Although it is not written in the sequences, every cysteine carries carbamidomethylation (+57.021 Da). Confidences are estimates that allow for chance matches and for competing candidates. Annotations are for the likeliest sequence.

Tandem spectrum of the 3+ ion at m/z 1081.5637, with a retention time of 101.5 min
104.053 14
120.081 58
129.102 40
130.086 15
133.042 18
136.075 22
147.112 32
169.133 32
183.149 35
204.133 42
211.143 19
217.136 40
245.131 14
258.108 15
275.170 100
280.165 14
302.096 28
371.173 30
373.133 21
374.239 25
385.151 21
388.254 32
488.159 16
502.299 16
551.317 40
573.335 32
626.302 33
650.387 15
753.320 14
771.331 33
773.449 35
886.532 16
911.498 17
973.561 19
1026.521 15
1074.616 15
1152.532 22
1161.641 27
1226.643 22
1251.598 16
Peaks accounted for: y1 147.11, y3 275.17, y4 374.24, y5 502.30, y6 573.34, y8 773.45, y9 886.53, y10 973.56, y11 1074.62, y12 1161.64, b3 385.15, b6 771.33, b10 1152.53, b11 1251.60, b11²⁺ 626.30, y1-H2O 129.10, y1-NH3 130.09, b6-H2O 753.32, PL-CO internal 183.15, PL internal 211.14, PIC internal 371.17, immonium F 120.08, immonium C(cam) 133.04
Putative peptide: [Gln->pyro-Glu]-QLCEKEPLGNVLFSPICLSTSLSLAQVGAK
Reliability: 0.90
Molecular formula: C143H236N36O45S2
Precursor mass error: -1.0 ppm
Cleavages seen: 14 of 29
Protein's organism: Homo sapiens
Observed mass: 3241.669 Da

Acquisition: The biological material was derived from Homo sapiens. Proteins were subjected to digestion with trypsin. Method used for fragmentation: HCD.